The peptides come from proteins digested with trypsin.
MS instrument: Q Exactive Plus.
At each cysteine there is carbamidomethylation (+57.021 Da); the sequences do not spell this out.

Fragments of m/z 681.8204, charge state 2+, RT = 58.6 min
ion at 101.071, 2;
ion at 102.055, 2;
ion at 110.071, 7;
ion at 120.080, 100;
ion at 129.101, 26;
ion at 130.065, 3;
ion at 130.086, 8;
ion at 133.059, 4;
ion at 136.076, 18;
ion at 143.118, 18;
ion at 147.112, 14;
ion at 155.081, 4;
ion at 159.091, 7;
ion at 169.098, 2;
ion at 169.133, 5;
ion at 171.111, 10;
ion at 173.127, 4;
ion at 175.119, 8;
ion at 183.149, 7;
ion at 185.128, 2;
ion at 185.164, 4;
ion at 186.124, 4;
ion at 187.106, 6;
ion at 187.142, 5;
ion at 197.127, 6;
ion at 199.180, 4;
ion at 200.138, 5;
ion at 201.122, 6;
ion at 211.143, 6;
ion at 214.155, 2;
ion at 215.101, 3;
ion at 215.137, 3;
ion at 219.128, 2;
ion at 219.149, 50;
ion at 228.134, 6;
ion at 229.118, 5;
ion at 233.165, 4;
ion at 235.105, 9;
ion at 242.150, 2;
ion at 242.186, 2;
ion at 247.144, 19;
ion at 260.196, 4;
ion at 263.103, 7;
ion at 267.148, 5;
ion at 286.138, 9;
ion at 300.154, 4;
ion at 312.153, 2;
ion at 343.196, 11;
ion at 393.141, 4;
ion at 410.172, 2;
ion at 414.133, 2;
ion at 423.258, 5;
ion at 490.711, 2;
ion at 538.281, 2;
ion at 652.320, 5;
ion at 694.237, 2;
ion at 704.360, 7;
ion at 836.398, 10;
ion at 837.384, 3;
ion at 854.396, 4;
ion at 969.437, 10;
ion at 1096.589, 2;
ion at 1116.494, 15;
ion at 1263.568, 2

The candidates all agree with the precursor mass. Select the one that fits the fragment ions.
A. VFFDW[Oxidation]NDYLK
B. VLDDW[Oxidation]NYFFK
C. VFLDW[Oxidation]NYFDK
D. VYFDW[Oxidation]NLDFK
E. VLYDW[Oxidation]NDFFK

Choose A, VFFDW[Oxidation]NDYLK.

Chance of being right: 0.90
What each peak is:
y1: 147.112
y2: 260.196
y3: 423.258
y4: 538.281
y5: 652.320
y6: 854.396
y7: 969.437
y8: 1116.494
y9: 1263.568
b2: 247.144
y1-H2O: 129.101
y1-NH3: 130.086
y2-H2O: 242.186
y6-H2O: 836.398
y6-NH3: 837.384
a2: 219.149
internal FD-CO: 235.105
internal FD: 263.103
internal NDY: 393.141
internal FFD: 410.172
immonium F: 120.080
immonium Y: 136.076
immonium W: 159.091